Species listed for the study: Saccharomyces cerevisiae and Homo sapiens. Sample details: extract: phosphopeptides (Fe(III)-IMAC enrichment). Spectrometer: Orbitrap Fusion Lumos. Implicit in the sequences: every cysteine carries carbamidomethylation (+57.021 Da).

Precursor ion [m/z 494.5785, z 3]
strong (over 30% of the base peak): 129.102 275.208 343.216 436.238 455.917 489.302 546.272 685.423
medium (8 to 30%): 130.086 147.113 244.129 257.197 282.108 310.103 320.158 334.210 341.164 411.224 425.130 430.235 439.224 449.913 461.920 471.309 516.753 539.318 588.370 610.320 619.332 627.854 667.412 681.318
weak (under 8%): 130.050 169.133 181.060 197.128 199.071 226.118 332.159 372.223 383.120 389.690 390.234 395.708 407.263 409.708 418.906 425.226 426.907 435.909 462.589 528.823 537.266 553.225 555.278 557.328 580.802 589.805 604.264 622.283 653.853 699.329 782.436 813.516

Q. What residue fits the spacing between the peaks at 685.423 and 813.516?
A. The step is 128.093; lysine (K) has residue mass 128.095 and matches it.

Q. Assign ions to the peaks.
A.
129.102,y1-18
130.050,b1
130.086,y1-17
147.113,y1
199.071,b2-98
257.197,y2-18
275.208,y2
334.210,y6-18^2
343.216,y6^2
372.223,y3-18
390.234,y3
407.263,y7^2
411.224,int. PVVD
461.920,parent-98^3
471.309,y8^2
489.302,y4
528.823,y9^2
539.318,int. PVVDK
555.278,b10-98^2
588.370,y5
604.264,b10^2
627.854,y11-98^2
667.412,y6-18
685.423,y6
699.329,b6-98
813.516,y7

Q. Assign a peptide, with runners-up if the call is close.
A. {"(ac)-SS(ph)EDKKPVVDKK": "85%", "(ac)-S(ph)SEDKKPVVDKK": "15%"}
These differ only in where the modification sits.

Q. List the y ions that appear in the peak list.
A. y1, y2, y3, y4, y5, y6, y7, y8 and y9.

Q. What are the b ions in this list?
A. b1 and b10.

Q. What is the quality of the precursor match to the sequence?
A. Theoretical m/z = 494.5798, thus error = -2.5 ppm.